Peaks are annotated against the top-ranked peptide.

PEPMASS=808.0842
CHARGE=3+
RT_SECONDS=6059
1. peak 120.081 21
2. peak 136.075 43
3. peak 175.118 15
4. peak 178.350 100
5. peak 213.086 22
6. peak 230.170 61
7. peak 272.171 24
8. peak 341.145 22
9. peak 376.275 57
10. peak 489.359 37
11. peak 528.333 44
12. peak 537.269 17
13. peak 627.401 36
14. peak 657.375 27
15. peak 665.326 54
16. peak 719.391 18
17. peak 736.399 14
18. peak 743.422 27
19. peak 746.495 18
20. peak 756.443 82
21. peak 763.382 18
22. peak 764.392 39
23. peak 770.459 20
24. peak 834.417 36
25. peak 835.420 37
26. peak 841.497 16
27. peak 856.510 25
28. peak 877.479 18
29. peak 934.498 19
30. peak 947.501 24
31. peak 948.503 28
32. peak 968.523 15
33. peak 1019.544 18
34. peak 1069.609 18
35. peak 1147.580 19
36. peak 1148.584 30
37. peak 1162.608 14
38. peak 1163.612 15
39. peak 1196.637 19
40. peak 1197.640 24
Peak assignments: 175.118 -> y1 +R | 272.171 -> y2 +P | 537.269 -> b2 +[TMT6plex]-FC[Carbamidomethyl] | 665.326 -> b3 +Q | 764.392 -> b4 +V | 877.479 -> b5 +L | 934.498 -> b6 +G | 1162.608 -> b8 +LD | 743.422 -> y6-CH4SO | 1196.637 -> y10-CH4SO | 736.399 -> a4 | 120.081 -> imm. F | 230.170 -> intact tag | 1163.612 -> b8 isotope | 1197.640 -> y10-CH4SO isotope
Possible sequences:
* [TMT6plex]-FC[Carbamidomethyl]QVLGLDPDQLFM[Oxidation]LQPR 90%
Modified residues: a TMT 6/10/11-plex tag on the N-terminus, carbamidomethylation on C2 and oxidation on M14
Formula: C106[13C]4H173N26[15N]O30S2
Monoisotopic mass: 2421.2388 Da
Matched intensity: 32%
Bonds covered: 8 of 17
Protein match: NADPH-dependent diflavin oxidoreductase 1 (NDOR1, Q9UHB4)
Position in protein: 262-279
Neutral mass: 2421.231 Da
Residues whose order the peaks leave open: F1-C2, L7-D8, P9-Q16

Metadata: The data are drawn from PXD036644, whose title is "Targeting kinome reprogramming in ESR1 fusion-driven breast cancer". The study's record names Homo sapiens and Mus musculus. Conditions of this sample: material: patient-derived xenograft tumor; clinical group: ER-positive breast cancer; fraction: 04. Digestion of the proteins employed trypsin. Acquired on LTQ Orbitrap with HCD.